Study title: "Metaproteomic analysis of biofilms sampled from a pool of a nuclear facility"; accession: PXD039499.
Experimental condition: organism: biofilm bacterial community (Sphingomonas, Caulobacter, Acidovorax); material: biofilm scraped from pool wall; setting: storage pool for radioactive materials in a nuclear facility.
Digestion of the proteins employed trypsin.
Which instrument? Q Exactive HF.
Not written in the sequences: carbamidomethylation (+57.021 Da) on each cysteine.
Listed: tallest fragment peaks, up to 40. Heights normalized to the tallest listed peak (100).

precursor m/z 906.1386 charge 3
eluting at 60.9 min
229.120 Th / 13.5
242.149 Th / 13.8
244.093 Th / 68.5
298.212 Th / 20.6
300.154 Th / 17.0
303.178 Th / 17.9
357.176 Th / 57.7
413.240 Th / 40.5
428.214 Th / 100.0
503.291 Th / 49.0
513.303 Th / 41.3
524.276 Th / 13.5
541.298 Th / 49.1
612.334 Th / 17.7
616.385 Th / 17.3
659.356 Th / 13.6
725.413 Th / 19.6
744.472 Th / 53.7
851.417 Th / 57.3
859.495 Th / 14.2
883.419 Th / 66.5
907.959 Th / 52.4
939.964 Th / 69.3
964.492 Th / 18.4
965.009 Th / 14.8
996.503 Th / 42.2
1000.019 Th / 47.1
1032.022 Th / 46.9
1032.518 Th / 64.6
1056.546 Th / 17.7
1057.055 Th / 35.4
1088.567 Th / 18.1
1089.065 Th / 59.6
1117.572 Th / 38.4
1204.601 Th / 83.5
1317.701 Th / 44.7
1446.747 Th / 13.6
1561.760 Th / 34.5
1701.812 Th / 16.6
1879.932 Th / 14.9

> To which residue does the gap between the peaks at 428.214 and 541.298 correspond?
The gap is 113.084, which matches leucine or isoleucine (L/I), residue mass 113.084.

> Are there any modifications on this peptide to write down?
Yes, list oxidation on M11.

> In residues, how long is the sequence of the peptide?
Residues: 24.

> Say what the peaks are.
303.178 y2; 503.291 y4; 616.385 y5; 744.472 y6; 859.495 y7; 1117.572 y9; 1204.601 y10; 1317.701 y11; 659.356 y11++; 1446.747 y12; 1561.760 y13; 883.419 y15++; 939.964 y16++; 996.503 y17++; 1032.022 y18++; 1088.567 y19++; 428.214 b4; 541.298 b5; 725.413 b7; 851.417 y15-CH4SO++; 907.959 y16-CH4SO++; 1000.019 y18-CH4SO++; 524.276 b5-NH3; 513.303 a5; 229.120 int. DI; 242.149 int. LQ; 244.093 int. QD; 298.212 int. IIA; 357.176 int. LQD; 413.240 int. DIIA; 1032.518 y18++ M+1

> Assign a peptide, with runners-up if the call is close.
ALQDIIAILGM(+15.99)DELSEEDKLTVQR (prob. 99%)

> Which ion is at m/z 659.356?
The peak at m/z 659.356 comes from y11++, that is, the last 11 residues (LSEEDKLTVQR), charge 2+.

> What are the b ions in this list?
b4, b5 and b7.

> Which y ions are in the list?
y2, y4, y5, y6, y7, y9, y10, y11, y12, y13, y15, y16, y17, y18 and y19.

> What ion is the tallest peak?
The ion b4 accounts for m/z 428.214: the first 4 residues (ALQD), charge 1+.